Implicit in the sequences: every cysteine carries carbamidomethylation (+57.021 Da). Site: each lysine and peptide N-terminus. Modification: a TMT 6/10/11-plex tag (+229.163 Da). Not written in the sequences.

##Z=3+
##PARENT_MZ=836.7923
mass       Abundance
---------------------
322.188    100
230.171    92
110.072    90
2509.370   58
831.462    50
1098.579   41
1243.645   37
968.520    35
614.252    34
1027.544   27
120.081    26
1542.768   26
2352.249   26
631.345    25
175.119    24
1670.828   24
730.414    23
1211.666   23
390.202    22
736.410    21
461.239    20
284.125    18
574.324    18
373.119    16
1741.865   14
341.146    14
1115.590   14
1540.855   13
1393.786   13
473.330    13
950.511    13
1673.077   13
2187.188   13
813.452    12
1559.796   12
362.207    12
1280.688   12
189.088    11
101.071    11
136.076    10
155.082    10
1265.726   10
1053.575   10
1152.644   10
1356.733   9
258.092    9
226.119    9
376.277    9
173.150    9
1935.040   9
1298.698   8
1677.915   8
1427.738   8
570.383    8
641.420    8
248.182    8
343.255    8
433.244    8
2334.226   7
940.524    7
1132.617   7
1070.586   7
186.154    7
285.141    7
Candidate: CAIGVTHFQLVQMKDFR (near certain)
PTMs: only the fixed ones
Formula: C107[13C]8H184N28[15N]2O28S2
Monoisotopic mass: 2507.3547 Da
Mass error: +0.2 ppm
Bond coverage: 13 of 16
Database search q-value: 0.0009
Ion assignments:
mz,ion
101.071,imm Q
110.072,imm H
120.081,imm F
175.119,y(1)
230.171,intact tag
322.188,y(2)
362.207,a(1)
390.202,b(1)
433.244,a(2)
461.239,b(2)
574.324,b(3)
631.345,b(4)
730.414,b(5)
813.452,b(6)-H2O
831.462,b(6)
940.524,a(7)
950.511,b(7)-H2O
968.520,b(7)
1053.575,y(6)
1115.590,b(8)
1152.644,y(7)
1243.645,b(9)
1265.726,y(8)
1356.733,b(10)
1393.786,y(9)
1540.855,y(10)
1677.915,y(11)
1935.040,y(14)
2187.188,b(15)

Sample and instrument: The sample was prepared from Homo sapiens. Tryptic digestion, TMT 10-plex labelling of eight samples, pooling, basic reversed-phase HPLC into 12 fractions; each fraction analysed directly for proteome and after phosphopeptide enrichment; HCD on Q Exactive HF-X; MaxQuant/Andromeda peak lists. Digest: trypsin. Acquisition was done on Q Exactive HF-X. Fragment peaks have been charge-reduced to 1+ wherever their charge could be determined.